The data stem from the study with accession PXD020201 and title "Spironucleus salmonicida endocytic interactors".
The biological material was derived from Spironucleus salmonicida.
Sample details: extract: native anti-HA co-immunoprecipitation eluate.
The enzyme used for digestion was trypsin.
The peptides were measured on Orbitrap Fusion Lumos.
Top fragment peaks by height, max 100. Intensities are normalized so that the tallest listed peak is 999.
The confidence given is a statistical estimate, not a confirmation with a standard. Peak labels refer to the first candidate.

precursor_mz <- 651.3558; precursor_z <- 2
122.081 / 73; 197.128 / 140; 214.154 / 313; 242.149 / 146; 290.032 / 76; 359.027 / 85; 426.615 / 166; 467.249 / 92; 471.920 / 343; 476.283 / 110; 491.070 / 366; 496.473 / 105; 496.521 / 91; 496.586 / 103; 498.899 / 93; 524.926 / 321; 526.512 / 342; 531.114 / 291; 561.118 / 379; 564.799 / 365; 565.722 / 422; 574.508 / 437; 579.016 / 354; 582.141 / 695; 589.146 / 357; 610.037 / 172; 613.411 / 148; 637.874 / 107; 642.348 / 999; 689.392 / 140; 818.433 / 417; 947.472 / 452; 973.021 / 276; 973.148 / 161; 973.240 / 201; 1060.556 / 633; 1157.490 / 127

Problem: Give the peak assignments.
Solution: {"642.348": "precursor-H2O 2+", "1060.556": "y9", "947.472": "y8", "818.433": "y7", "214.154": "a2", "242.149": "b2", "689.392": "y6", "476.283": "y4", "467.249": "b4-NH3"}

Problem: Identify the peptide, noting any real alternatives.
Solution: QLLEEVNSNKK - 99%